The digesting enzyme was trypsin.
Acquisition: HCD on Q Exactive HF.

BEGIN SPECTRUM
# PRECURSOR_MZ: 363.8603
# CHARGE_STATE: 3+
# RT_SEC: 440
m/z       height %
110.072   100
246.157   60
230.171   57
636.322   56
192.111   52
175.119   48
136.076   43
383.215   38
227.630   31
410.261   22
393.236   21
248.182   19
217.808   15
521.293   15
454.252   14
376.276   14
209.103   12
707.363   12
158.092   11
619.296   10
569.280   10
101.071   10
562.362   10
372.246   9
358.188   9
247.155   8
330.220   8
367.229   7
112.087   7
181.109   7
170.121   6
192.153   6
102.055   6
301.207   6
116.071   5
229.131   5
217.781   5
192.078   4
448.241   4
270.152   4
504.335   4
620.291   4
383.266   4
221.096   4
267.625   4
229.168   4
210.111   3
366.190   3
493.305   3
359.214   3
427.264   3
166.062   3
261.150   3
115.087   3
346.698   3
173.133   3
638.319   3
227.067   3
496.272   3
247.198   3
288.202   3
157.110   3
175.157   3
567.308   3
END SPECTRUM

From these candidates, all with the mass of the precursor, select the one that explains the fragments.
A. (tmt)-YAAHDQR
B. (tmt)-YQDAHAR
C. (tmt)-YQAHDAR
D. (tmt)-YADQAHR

Result: B, (tmt)-YQDAHAR. b and y ion matches: 2 for A, 11 for B, 5 for C and 5 for D.

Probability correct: 0.99
Identified fragments:
  110.072 Imm-H
  246.157 y2
  230.171 cleaved tag
  636.322 b3
  192.111 y3 2+
  175.119 y1
  136.076 Imm-Y
  383.215 y3
  227.630 y4 2+
  393.236 b1
  521.293 b2
  454.252 y4
  209.103 internal AH
  707.363 b4
  158.092 y1-NH3
  619.296 b3-NH3
  569.280 y5
  101.071 Imm-Q
  358.188 precursor-NH3 3+
  112.087 Imm-R-NH3
  181.109 internal AH-CO
  229.131 y2-NH3
  366.190 y3-NH3
  157.110 y1-H2O